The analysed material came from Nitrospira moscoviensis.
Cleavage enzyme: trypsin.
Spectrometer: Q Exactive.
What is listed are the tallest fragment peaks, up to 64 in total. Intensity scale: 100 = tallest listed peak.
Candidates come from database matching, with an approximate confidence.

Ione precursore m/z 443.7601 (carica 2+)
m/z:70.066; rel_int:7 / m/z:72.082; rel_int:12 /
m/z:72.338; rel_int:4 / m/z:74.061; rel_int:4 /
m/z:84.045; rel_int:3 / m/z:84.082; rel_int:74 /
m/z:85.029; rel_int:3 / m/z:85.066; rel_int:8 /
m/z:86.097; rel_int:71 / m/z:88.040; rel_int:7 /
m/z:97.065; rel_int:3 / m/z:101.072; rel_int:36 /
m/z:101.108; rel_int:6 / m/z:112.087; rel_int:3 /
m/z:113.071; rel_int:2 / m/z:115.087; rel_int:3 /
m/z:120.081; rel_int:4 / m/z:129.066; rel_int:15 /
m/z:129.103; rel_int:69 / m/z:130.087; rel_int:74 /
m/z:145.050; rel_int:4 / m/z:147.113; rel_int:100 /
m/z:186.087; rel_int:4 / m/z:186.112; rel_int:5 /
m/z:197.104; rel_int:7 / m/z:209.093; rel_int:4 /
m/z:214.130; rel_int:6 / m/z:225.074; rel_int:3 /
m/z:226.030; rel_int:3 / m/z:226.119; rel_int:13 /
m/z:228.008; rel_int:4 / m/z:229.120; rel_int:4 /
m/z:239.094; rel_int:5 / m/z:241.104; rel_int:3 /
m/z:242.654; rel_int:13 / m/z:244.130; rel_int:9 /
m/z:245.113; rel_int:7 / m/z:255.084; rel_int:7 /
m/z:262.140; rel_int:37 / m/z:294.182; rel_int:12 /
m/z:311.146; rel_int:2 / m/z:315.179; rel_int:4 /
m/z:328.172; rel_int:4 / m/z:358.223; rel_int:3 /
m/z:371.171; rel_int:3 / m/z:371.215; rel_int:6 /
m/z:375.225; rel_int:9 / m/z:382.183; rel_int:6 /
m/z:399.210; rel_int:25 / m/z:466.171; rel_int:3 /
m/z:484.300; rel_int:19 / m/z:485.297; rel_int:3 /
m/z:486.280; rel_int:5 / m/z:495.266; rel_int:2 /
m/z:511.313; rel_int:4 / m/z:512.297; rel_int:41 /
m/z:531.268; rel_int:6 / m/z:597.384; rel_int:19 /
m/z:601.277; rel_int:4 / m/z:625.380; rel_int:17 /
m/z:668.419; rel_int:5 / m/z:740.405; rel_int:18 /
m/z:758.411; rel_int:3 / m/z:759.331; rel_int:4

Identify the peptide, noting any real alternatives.
GRNAILDK
Certainty: high

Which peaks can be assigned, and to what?
84.082  imm(K-NH3)
86.097  imm(L/I)
88.040  imm(D)
101.108  imm(K)
112.087  imm(R-NH3)
129.103  y1-H2O
130.087  y1-NH3
147.113  y1
186.087  int(NA)
197.104  b2-NH3
214.130  b2
229.120  int(LD)
244.130  y2-H2O
245.113  y2-NH3
262.140  y2
311.146  b3-NH3
328.172  b3
371.215  a4
375.225  y3
382.183  b4-NH3
399.210  b4
484.300  a5
495.266  b5-NH3
512.297  b5
597.384  a6
625.380  b6
740.405  b7

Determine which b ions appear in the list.
b2, b3, b4, b5, b6 and b7.